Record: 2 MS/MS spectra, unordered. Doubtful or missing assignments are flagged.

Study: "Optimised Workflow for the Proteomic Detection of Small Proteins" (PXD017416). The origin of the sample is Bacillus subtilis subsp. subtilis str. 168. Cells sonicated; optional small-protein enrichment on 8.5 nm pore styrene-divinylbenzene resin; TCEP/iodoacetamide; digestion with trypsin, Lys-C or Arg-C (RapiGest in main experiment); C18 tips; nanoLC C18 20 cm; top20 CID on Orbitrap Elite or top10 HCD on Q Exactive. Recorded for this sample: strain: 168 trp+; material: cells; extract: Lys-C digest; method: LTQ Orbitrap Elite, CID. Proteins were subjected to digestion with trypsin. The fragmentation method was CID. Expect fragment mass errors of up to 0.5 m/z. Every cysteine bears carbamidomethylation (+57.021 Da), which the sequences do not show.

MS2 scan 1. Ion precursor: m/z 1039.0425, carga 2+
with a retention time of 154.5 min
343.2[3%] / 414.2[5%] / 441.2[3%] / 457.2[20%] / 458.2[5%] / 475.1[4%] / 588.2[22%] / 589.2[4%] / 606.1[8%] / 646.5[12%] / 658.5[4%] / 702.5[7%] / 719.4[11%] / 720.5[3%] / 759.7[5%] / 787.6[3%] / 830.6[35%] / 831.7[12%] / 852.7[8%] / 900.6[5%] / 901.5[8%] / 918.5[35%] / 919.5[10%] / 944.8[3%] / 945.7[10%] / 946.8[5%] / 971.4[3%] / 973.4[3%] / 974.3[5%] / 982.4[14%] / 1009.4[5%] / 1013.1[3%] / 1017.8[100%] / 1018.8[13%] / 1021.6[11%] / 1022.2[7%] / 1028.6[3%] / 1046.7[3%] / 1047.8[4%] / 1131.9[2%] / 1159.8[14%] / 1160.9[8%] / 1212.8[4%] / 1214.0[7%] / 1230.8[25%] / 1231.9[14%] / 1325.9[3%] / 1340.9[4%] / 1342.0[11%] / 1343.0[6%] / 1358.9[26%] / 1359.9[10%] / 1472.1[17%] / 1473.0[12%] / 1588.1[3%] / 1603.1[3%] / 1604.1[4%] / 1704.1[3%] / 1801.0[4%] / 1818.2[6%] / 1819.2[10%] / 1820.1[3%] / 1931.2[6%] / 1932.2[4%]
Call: [+43.0058]-AQMTMIQAITDALRTELK (80%) / anything else (20%)
Annotated peaks: 457.2 = b4-18 | 646.5 = y5 | 702.5 = b6-17 | 719.4 = b6 | 720.5 = b6+i | 759.7 = y6 | 830.6 = y7 | 831.7 = y7+i | 852.7 = y15(2+) | 900.6 = b8-18 | 901.5 = b8-17 | 918.5 = b8 | 919.5 = b8+i | 945.7 = y8 | 946.8 = y8+i | 982.4 = y17(2+) | 1028.6 = y9-18 | 1046.7 = y9 | 1159.8 = y10 | 1160.9 = y10+i | 1212.8 = y11-18 | 1230.8 = y11 | 1231.9 = y11+i | 1340.9 = y12-18 | 1358.9 = y12 | 1359.9 = y12+i | 1472.1 = y13 | 1473.0 = y13+i | 1603.1 = y14 | 1704.1 = y15 | 1801.0 = b16-17 | 1931.2 = b17 | 1932.2 = b17+i

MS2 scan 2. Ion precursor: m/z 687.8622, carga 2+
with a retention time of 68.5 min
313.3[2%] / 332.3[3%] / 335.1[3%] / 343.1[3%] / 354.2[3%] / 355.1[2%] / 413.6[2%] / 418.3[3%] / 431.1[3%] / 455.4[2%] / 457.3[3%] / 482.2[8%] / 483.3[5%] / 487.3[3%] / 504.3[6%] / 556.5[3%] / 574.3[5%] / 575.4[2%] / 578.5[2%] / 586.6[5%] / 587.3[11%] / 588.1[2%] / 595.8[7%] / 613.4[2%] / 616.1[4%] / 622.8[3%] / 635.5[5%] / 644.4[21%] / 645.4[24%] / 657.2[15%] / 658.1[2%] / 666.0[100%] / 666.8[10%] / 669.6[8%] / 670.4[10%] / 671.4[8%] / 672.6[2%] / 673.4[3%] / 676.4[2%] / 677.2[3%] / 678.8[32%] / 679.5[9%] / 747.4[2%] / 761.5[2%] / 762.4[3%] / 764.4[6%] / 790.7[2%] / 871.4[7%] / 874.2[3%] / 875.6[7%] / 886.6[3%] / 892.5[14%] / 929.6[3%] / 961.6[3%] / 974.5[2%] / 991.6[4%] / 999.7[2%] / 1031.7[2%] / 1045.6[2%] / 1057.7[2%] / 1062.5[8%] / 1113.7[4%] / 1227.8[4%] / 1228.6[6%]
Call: IAQAVQEMWK[+43.0058]K (55%) / LAQAVQEMWK[+43.0058]K (30%)
Leucine and isoleucine cannot be told apart here.
Annotated peaks under the best match: 313.3 = b3 | 504.3 = y3 | 587.3 = y9-18(2+) or y9-17(2+) | 595.8 = y9(2+) | 678.8 = prec-18(2+) | 747.4 = y5-17 | 764.4 = y5 | 871.4 = b8 | 892.5 = y6 | 974.5 = y7-17 | 991.6 = y7 | 1057.7 = b9 | 1062.5 = y8 | 1228.6 = b10